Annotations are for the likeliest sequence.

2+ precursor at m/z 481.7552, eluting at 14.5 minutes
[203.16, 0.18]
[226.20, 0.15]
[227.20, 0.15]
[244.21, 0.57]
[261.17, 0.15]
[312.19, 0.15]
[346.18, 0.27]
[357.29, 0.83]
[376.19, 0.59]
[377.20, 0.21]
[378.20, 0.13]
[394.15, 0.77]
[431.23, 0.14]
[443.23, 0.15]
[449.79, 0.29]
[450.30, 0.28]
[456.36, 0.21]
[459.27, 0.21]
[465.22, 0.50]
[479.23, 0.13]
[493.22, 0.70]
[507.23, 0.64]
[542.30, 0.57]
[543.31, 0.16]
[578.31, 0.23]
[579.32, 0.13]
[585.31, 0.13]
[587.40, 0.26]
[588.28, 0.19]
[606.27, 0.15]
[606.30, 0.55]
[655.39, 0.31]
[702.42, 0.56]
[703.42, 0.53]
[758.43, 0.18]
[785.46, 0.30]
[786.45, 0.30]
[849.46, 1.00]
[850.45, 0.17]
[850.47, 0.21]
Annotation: 244.21 (y2 +PK), 357.29 (y3 +L), 456.36 (y4 +V), 587.40 (y5 +M), 702.42 (y6 +D), 849.46 (y7 +M[+15.9949]), 261.17 (b2 +IM[+15.9949]), 376.19 (b3 +D), 507.23 (b4 +M), 606.30 (b5 +V), 226.20 (y2-H2O), 479.23 (a4), 578.31 (a5), 377.20 (b3 iso1), 850.45 (y7 iso1)
What it could be:
1. IM[+15.9949]DMVLPK 99%
Elemental formula: C42H75N9O12S2
Mass error: -1.9 ppm
Intensity explained: 47%
Protein match: Vacuolar v-SNARE NYV1 (NYV1, Q12255)
Location: 50-57
Protein's organism: Saccharomyces cerevisiae

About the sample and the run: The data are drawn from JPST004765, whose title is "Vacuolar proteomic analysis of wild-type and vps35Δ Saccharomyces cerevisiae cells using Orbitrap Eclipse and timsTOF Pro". The sample analysed here came from Saccharomyces cerevisiae. Label-free proteomics of vacuoles isolated from wild-type and vps35Δ (retromer-deficient) Saccharomyces cerevisiae BY4741 cells harvested at stationary phase. The aim is to identify retromer cargoes that accumulate on vacuoles when retromer fails and that promote vacuolar membrane curvature linked to lipid droplet degradation. The sample: strain: BY4741; material: isolated vacuoles; genotype: wild type; time: stationary phase. The sample was digested using trypsin. MS2 resolution: low (0.5 m/z tolerance).